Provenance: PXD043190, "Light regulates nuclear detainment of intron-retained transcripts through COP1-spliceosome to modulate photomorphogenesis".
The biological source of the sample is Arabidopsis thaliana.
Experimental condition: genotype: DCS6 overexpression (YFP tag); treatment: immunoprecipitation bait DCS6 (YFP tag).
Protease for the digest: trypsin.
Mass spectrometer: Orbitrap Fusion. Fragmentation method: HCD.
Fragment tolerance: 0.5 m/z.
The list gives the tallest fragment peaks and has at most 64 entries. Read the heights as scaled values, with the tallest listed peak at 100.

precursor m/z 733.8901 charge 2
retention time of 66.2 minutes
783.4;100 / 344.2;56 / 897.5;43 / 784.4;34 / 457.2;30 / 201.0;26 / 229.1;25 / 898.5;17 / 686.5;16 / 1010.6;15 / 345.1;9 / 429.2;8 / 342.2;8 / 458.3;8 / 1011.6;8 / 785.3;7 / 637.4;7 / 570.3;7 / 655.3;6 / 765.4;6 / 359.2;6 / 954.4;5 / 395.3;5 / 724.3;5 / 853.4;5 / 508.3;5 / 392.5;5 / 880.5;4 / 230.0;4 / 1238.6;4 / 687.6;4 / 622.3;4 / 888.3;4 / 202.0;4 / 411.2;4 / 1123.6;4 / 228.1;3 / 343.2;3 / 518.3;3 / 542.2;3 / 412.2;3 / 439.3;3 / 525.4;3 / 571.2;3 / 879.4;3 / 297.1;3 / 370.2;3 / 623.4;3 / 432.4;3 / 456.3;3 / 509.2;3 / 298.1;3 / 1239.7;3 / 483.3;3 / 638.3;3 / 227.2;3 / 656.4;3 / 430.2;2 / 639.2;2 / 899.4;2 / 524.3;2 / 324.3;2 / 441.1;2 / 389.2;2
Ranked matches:
  DIDLLNPPAELEK (prob. 0.99)
Calculated monoisotopic mass: 1465.7664 Da
Explained intensity: 74%
Bonds covered: 8 of 12
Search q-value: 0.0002
Measured neutral mass: 1465.766 Da
Residues the ladder does not order: D1-I2, P8-A9, L11-K13
Ions assigned: y7 at 783.4, b3 at 344.2, y8 at 897.5, y7 iso1 at 784.4, b4 at 457.2, a2 at 201.0, b2 at 229.1, y8 iso1 at 898.5, y6 at 686.5, y9 at 1010.6, a4 at 429.2, b4 iso1 at 458.3, y9 iso1 at 1011.6, b5 at 570.3, y7-H2O at 765.4, y8-NH3 at 880.5, y11 at 1238.6, y6 iso1 at 687.6, y10 at 1123.6, y4 at 518.3, a5 at 542.2, b4-H2O at 439.3, b5 iso1 at 571.2, y8-H2O at 879.4, y11 iso1 at 1239.7, y3 at 389.2